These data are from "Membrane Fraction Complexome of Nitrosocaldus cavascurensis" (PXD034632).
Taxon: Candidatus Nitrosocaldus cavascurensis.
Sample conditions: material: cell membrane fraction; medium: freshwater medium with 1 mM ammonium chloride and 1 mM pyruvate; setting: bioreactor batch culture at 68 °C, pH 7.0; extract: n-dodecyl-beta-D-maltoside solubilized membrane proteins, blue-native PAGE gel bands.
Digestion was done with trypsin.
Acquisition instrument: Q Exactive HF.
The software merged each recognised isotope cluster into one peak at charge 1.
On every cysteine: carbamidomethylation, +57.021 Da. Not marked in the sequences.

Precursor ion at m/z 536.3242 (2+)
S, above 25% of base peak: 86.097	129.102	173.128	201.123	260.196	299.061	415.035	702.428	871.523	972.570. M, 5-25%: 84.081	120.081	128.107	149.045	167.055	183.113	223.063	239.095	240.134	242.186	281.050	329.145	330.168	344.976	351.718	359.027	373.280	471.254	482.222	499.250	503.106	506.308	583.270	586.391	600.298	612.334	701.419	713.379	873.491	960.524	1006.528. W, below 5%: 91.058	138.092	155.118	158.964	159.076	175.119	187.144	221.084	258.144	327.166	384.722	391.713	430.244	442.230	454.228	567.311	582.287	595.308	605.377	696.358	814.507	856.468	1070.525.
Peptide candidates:
- VTGLDNVIKI - 99%
PTMs: none
Cleavages seen: 8 of 9
Protein match: Phosphate/phosphite/phosphonate ABC transporter, periplasmic binding protein (NCAV_0018, A0A2K5ANJ4)
Location: 309-318
Protein's organism: Candidatus Nitrosocaldus
Observed mass: 1070.634 Da
Fragment annotation: y2 +KI at 260.196; y3 +I at 373.280; y5 +NV at 586.391; y6 +D at 701.419; y7 +L at 814.507; y8 +G at 871.523; y9 +T at 972.570; b2 +VT at 201.123; b3 +G at 258.144; b6 +LDN at 600.298; y2-H2O at 242.186; b2-H2O at 183.113; b3-H2O at 240.134; b6-H2O at 582.287; b6-NH3 at 583.270; a2 at 173.128; internal DNV at 329.145; internal LDNV at 442.230; imm(K-NH3) at 84.081; imm(L/I) at 86.097